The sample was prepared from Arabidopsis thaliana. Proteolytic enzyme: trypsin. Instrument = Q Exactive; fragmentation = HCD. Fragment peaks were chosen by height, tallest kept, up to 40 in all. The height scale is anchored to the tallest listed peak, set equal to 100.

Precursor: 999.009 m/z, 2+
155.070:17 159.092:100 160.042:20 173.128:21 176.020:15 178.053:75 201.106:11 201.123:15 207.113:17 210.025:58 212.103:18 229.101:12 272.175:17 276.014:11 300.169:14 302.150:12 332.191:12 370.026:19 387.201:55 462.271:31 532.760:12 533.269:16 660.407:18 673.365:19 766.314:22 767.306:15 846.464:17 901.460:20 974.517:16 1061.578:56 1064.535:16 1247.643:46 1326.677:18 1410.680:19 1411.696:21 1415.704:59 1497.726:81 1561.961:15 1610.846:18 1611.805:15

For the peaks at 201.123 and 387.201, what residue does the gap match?
The gap is 186.078, which matches tryptophan (W), residue mass 186.079.

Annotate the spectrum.
332.191 is y3; 660.407 is y6; 846.464 is y8; 974.517 is y9; 1061.578 is y10; 1247.643 is y11; 1410.680 is y12; 1497.726 is y13; 1610.846 is y14; 201.123 is b2; 387.201 is b3; 173.128 is a2; 272.175 is int. IW-CO; 300.169 is int. IW; 159.092 is W immonium

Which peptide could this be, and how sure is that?
* SIWISYWSQADKSLGQK (confidence 99%)

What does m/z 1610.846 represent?
The ion at m/z 1610.846 is y14, corresponding to the last 14 residues (ISYWSQADKSLGQK), charge 1+.

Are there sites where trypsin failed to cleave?
Yes; the enzyme missed 1, after K12.